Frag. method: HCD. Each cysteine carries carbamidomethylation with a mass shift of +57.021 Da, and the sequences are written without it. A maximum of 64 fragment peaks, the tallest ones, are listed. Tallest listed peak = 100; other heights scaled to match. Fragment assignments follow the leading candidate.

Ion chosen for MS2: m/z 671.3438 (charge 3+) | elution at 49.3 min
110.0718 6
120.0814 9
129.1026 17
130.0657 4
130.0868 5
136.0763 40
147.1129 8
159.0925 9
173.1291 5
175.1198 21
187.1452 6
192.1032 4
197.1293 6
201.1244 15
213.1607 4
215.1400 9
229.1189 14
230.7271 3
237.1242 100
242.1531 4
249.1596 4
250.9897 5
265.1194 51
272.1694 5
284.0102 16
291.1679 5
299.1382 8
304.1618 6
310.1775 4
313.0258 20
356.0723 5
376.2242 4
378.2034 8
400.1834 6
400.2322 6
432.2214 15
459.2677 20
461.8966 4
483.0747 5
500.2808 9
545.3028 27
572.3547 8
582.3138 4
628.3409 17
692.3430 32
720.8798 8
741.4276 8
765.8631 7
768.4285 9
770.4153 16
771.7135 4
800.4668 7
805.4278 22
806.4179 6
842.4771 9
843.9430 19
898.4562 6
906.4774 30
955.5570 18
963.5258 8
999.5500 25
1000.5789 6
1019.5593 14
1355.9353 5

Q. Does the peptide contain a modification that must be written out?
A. Yes, the peptide bears oxidation on M13.

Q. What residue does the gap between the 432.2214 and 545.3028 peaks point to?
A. The residue mass of leucine or isoleucine (L/I) is 113.0841, which matches the gap of 113.0814.

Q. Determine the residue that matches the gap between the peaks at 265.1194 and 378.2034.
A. The interval measures 113.0840 and matches leucine or isoleucine (L/I), residue mass 113.0841.

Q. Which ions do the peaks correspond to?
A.
* 175.1198 = y1 +R
* 304.1618 = y2 +E
* 432.2214 = y3 +Q
* 545.3028 = y4 +I
* 692.3430 = y5 +M[Oxidation]
* 805.4278 = y6 +L
* 906.4774 = y7 +T
* 1019.5593 = y8 +L
* 265.1194 = b2 +TY
* 378.2034 = b3 +I
* 628.3409 = y5-CH4SO
* 741.4276 = y6-CH4SO
* 842.4771 = y7-CH4SO
* 955.5570 = y8-CH4SO
* 237.1242 = a2
* 173.1291 = int IS-CO
* 187.1452 = int LT-CO
* 197.1293 = int LT-H2O
* 201.1244 = int IS
* 215.1400 = int LT
* 242.1531 = int IQ
* 299.1382 = int PSN
* 400.1834 = int PSNT
* 136.0763 = imm(Y)

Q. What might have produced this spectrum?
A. {"TYISPSNTELTLM[Oxidation]IQER": "confident"}

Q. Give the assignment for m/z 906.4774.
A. That's y7 at m/z 906.4774, in other words the last 7 residues (TLMIQER), charge 1+.

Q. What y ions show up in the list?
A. y1, y2, y3, y4, y5, y6, y7 and y8.